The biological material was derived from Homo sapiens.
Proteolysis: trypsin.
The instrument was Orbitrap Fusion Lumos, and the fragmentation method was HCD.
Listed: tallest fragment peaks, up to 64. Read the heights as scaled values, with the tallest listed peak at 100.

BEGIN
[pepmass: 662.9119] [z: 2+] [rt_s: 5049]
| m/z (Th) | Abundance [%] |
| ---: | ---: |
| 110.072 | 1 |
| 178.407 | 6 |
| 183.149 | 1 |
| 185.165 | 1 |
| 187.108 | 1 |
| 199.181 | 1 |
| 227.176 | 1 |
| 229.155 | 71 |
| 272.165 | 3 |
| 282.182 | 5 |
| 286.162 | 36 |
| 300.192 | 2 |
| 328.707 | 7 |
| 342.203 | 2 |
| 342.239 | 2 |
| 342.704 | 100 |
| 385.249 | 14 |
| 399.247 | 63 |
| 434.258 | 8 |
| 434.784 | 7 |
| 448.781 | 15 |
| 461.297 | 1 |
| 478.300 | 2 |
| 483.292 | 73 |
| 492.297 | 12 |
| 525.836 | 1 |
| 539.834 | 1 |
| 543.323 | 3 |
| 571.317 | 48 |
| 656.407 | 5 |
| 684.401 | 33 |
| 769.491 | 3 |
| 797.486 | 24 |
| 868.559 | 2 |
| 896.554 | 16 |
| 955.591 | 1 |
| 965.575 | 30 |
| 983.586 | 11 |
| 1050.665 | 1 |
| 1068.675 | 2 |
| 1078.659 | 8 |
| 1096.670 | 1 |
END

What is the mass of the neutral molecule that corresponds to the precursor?
Take the m/z, subtract 1.00728, multiply what remains by 2, and you get 1323.809 Da.

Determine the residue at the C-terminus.
Residue: leucine or isoleucine (L/I).

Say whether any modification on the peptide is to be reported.
Yes (a TMTpro tag on the N-terminus).

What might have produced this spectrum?
[+304.2071]-EHLLVSIPL [very strong, 99%]

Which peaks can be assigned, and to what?
483.292 = b(6)-H2O++, 229.155 = y(2)+, 399.247 = b(4)++, 571.317 = b(2)+, 684.401 = b(3)+, 965.575 = b(6)-H2O+, 797.486 = b(4)+, 896.554 = b(5)+, 448.781 = b(5)++, 492.297 = b(6)++, 983.586 = b(6)+, 1078.659 = b(7)-H2O+, 434.258 = b(1)+, 656.407 = a(3)+, 282.182 = internal LVS-H2O, 769.491 = a(4)+, 543.323 = a(2)+, 300.192 = internal LVS, 868.559 = a(5)+, 1068.675 = a(7)+, 342.239 = y(3)+, 1096.670 = b(7)+, 187.108 = internal VS, 955.591 = a(6)+, 227.176 = internal LL, 199.181 = internal LL-CO, 110.072 = imm. H, 539.834 = b(7)-H2O++

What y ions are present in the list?
y2 and y3.

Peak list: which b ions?
b1, b2, b3, b4, b5, b6 and b7.

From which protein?
Exportin-2 (CSE1L, P55060), residues 498 to 506.

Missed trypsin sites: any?
It has none.